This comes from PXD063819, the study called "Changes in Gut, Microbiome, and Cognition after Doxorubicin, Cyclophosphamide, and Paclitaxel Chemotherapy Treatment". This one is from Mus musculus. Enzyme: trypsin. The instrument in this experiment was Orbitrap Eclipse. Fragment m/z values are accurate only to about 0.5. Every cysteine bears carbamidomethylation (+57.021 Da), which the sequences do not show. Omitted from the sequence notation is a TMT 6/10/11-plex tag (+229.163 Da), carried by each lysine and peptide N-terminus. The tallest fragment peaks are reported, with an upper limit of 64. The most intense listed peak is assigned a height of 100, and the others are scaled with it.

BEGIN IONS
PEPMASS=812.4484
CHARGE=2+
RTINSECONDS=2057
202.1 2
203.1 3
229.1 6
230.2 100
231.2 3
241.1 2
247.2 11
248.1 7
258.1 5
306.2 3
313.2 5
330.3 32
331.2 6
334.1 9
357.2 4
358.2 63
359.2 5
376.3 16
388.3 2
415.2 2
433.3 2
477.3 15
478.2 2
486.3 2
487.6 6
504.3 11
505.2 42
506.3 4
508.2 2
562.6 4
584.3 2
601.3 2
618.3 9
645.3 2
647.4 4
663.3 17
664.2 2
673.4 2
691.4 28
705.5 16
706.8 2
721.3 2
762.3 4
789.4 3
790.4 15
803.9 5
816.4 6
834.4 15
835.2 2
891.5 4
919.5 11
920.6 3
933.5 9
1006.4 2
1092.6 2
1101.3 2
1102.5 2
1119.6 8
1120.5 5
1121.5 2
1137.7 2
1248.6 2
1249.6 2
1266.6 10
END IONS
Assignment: QFWVESNQK (firm)
PTMs: only the fixed ones | Molecular formula: C69[13C]8H116N16[15N]2O20 | Error: +0.0 ppm | Share of listed intensity explained: 61% | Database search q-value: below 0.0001 | Neutral mass: 1622.882 Da
Ions assigned: a1 at 330.3 | b1 at 358.2 | y1 at 376.3 | a2 at 477.3 | y2-18 at 486.3 | y2 at 504.3 | b2 at 505.2 | b2 13C at 506.3 | y3-17 at 601.3 | y3 at 618.3 | a3 at 663.3 | b3-18 at 673.4 | b3 at 691.4 | y4 at 705.5 | b4 at 790.4 | y5-18 at 816.4 | y5 at 834.4 | a5 at 891.5 | b5 at 919.5 | b5 13C at 920.6 | y6 at 933.5 | b6 at 1006.4 | y7 at 1119.6 | b7 at 1120.5 | b7 13C at 1121.5 | b8 at 1248.6 | y8 at 1266.6